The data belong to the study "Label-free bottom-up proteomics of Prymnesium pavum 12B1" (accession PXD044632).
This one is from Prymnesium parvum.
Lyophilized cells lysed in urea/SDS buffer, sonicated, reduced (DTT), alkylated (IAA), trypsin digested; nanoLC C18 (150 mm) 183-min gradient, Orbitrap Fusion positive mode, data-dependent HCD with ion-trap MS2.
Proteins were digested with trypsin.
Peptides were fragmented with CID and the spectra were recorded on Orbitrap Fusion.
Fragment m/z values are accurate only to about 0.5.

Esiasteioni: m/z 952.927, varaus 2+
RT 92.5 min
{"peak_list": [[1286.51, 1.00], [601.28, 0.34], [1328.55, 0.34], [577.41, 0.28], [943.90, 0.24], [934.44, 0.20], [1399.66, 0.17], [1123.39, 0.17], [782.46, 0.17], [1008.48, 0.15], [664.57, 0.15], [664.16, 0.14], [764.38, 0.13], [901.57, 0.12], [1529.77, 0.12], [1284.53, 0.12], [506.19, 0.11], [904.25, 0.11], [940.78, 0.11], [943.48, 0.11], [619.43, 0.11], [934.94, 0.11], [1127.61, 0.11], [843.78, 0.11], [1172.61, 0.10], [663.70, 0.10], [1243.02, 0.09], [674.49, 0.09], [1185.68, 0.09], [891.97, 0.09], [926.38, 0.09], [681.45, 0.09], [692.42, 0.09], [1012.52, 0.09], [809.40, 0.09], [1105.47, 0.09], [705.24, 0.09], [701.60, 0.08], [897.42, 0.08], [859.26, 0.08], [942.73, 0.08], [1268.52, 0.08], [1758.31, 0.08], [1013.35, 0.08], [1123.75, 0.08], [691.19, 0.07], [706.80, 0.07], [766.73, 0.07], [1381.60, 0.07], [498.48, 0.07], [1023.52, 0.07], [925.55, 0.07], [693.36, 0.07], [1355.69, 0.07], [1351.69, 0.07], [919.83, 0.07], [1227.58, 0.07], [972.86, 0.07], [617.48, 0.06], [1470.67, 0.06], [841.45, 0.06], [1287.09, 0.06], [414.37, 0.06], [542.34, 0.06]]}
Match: GTEFAIYDDSNDPYGLK, high
Modified residues: none
Bonds covered: 9 of 16
Protein: Uncharacterized protein (AB1Y20_016518, A0AB34IAV8)
Protein positions: 1142-1158
Protein's organism: Prymnesium parvum
Residues whose order the peaks leave open: G1-E3, S10-N11, P13-K17
Explained peaks:
- b5, 506.19
- y5, 577.41
- b6-H2O, 601.28
- b6, 619.43
- y6-H2O, 674.49
- y6, 692.42
- b7-H2O, 764.38
- b7, 782.46
- y14++, 809.40
- b8, 897.42
- parent-H2O++, 943.90
- y9, 1008.48
- b9, 1012.52
- y10-H2O, 1105.47
- y10, 1123.39
- y11-H2O, 1268.52
- y11, 1286.51
- b12, 1328.55
- y12-H2O, 1381.60
- y12, 1399.66
- y13, 1470.67